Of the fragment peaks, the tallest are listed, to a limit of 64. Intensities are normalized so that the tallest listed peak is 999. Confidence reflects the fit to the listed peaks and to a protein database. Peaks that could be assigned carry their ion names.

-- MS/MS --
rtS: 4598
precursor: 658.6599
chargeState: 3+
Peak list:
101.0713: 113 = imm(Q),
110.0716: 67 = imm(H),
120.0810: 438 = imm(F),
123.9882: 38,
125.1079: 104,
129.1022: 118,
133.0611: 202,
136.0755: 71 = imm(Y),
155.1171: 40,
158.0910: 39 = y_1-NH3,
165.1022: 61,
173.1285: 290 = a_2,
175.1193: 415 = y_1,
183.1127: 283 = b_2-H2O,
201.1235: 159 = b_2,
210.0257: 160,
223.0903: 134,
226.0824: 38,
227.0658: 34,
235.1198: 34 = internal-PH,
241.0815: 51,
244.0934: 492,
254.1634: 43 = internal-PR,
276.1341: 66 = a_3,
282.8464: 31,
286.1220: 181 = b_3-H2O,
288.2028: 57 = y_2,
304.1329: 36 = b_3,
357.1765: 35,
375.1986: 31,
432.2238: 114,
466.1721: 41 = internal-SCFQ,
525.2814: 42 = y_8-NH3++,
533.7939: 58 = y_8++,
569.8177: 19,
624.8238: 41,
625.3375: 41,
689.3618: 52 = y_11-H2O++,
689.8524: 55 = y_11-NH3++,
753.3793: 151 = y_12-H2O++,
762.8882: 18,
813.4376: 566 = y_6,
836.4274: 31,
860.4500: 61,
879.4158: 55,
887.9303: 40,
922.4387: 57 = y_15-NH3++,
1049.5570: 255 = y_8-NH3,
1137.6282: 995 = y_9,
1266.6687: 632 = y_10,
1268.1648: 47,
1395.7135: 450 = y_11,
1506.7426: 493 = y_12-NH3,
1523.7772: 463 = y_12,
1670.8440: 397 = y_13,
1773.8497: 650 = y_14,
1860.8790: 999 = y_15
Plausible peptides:
1) LSCFQEEAPRPHYQLR: 90%
Probably co-isolated: DQIVDLTVGNNK [z=2] - 244.0934 b_2, 357.1765 b_3, 375.1986 y_3, 432.2238 y_4, 860.4500 y_8

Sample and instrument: The proteins had been digested by trypsin. MS instrument: Q Exactive HF.